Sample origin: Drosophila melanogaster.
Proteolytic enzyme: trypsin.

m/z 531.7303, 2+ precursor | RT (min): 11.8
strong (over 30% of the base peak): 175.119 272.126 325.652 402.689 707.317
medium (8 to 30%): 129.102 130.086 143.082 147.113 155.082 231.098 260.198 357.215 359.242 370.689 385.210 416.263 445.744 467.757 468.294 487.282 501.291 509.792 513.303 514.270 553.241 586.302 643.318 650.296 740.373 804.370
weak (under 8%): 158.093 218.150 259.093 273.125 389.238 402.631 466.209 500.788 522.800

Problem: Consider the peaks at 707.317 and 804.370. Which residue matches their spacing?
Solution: Here the gap is 97.053, a match for proline (P) with its residue mass of 97.053.

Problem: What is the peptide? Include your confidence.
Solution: EEPGPSGM[+15.9949]SR
Chance of being right: 99%

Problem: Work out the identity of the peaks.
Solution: y8^2 = 402.689; y6^2 = 325.652; y7 = 707.317; y1 = 175.119; y6 = 650.296; a2 = 231.098; y8 = 804.370; y8-CH4SO = 740.373; int. PG = 155.082; y8-CH4SO^2 = 370.689; y7-CH4SO = 643.318; y5 = 553.241; y4 = 466.209; y1-NH3 = 158.093; b2 = 259.093

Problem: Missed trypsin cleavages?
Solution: Zero.

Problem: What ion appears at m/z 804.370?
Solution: Peak at m/z 804.370, assigned y8: the last 8 residues (PGPSGMSR), charge 1+.

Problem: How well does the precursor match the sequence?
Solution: Error in ppm: +1.2 (calculated m/z 531.7297).